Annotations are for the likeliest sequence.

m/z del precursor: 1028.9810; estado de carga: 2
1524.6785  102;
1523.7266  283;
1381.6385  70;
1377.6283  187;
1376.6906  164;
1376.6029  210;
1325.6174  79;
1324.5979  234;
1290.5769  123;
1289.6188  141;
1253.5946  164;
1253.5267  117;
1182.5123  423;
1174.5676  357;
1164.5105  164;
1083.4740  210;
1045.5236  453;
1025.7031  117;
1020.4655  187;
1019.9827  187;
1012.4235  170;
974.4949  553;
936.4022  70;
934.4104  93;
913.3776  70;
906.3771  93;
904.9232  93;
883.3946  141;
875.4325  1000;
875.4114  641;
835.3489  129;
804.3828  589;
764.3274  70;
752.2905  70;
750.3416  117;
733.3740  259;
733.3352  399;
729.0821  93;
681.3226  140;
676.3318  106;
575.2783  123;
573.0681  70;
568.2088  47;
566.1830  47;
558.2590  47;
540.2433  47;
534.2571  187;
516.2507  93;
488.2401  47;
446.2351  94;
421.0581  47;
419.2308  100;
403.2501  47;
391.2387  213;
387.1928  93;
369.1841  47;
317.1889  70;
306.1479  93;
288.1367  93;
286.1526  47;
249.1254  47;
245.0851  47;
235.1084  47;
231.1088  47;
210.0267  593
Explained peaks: 317.19 y(3), 446.24 y(4), 575.28 y(5), 676.33 y(6), 733.34 y(7), 804.38 y(8), 875.41 y(9), 974.49 y(10), 1045.52 y(11), 1174.57 y(12), 1289.62 y(13), 1376.60 y(14), 1523.73 y(15), 904.92 y(18) 2+, 249.13 b(2), 306.15 b(3), 419.23 b(4), 534.26 b(5), 681.32 b(6), 883.39 b(8), 1012.42 b(9), 1083.47 b(10), 1182.51 b(11), 1324.60 b(13), 1381.64 b(14), 558.26 y(5)-NH3, 231.11 b(2)-H2O, 288.14 b(3)-H2O, 516.25 b(5)-H2O, 750.34 b(7)-H2O, 1164.51 b(11)-H2O, 1019.98 precursor-H2O 2+, 1020.47 precursor-NH3 2+, 235.11 internal FS
Matches: {"FTGIDFSDEAVAAGTEEAAR": "99%"}
Molecular formula: C88H133N23O34; Theoretical neutral mass: 2055.9385 Da; Matched intensity: 61%; Backbone bonds with an ion: 16 of 19; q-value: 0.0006; Precursor neutral mass: 2055.947 Da; Order not fixed by the main ion series: F1-T2, A18-R20

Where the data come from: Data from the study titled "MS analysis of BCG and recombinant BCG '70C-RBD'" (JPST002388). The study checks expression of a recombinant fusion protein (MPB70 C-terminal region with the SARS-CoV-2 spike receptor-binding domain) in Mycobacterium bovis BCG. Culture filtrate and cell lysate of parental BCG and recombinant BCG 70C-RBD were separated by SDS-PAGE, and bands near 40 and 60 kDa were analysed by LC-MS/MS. Experimental condition: organism: Mycobacterium bovis BCG; medium: Sauton medium; extract: SDS-PAGE gel band, in-gel trypsin digest. Digestion enzyme: trypsin. Mass spectrometer: TripleTOF 5600.